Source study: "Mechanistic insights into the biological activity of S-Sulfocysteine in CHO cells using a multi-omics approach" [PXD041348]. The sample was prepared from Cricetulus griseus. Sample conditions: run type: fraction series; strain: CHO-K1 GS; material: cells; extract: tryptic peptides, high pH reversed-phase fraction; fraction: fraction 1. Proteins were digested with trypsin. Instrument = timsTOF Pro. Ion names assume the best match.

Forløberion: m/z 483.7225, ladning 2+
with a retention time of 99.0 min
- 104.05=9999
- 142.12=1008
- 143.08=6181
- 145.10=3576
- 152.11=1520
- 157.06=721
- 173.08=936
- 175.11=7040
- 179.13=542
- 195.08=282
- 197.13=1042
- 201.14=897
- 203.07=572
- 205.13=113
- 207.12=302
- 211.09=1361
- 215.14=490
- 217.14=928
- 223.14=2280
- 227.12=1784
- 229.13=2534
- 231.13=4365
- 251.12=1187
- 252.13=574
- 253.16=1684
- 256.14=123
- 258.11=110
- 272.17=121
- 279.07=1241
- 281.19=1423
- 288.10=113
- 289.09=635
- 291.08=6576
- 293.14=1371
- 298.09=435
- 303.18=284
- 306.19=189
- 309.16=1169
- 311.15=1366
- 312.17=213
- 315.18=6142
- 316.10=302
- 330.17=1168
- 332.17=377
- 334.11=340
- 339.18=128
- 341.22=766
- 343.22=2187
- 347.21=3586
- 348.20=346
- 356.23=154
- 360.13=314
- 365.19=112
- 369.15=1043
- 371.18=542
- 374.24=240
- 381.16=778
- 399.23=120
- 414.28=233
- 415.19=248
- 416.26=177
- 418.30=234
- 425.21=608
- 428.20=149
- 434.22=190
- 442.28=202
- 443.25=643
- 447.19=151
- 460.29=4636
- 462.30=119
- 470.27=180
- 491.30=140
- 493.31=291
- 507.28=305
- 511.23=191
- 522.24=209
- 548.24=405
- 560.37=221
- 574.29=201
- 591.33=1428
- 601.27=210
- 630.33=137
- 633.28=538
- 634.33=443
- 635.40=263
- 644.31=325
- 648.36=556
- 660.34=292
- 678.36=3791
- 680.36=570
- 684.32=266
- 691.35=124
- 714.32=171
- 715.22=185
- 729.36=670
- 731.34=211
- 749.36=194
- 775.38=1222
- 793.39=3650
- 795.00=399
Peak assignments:
mz,ion
104.05,Imm-M
460.29,y4
678.36,y6
793.39,y7
347.21,y3
229.13,y2-NH3
591.33,y5
775.38,y7-H2O
289.09,b2
332.17,int(SML)
334.11,int(DSM)
316.10,int(DSM-H2O)
660.34,y6-H2O
442.28,y4-H2O
447.19,int(DSML)
Assignment: [Acetyl]-MDSMLTAR
Estimated confidence: very high, 99%
Modifications: acetylation on the N-terminus
Molecular formula: C38H67N11O14S2
Backbone bonds with an ion: 5 of 7
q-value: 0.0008
Protein: Alanine--tRNA ligase (Aars1, G3IG23)
Protein positions: 1-8
Protein's organism: Cricetulus griseus
Neutral mass: 965.430 Da
Order not fixed by the main ion series: T6-R8